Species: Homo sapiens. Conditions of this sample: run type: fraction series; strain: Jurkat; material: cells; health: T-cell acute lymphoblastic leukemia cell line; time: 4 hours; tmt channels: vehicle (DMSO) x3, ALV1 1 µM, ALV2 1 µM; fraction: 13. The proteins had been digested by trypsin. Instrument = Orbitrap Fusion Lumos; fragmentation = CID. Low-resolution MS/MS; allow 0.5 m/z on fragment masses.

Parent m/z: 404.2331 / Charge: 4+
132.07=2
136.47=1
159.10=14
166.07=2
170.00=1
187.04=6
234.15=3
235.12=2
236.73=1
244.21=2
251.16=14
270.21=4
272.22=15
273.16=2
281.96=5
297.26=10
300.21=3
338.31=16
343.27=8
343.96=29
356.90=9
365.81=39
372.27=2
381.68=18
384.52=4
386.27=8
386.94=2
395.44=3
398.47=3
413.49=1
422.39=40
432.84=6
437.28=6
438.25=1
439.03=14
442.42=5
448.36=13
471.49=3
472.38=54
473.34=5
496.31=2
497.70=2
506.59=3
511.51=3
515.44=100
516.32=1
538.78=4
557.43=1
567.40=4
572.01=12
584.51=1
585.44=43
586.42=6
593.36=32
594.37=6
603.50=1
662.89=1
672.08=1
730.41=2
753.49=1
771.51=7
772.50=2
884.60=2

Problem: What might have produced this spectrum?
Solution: [+229.1629]-LEIWIHPSHPR (firm)

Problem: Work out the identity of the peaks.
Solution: y8(2+) at 515.44, b2 at 472.38, b3 at 585.44, y7(2+) at 422.39, y6(2+) at 365.81, y5 at 593.36, y8(3+) at 343.96, y9(3+) at 381.68, y2 at 272.22, immonium W at 159.10, b9(3+) at 448.36, y9(2+) at 572.01, y5(2+) at 297.26, y6-H2O(2+) at 356.90, b4(2+) at 386.27, b1 at 343.27, b4 at 771.51, b3+i at 586.42, b2+i at 473.34, b3-H2O at 567.40, b6(2+) at 511.51, y6 at 730.41, y4 at 496.31, b4+i at 772.50, b5 at 884.60

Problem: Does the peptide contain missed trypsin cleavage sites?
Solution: No missed sites.

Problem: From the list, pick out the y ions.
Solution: y2, y4, y5, y6, y7, y8 and y9.

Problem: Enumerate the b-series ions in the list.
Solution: b1, b2, b3, b4, b5, b6 and b9.

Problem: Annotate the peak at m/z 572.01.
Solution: m/z 572.01 is due to y9(2+), that is, the last 9 residues (IWIHPSHPR), charge 2+.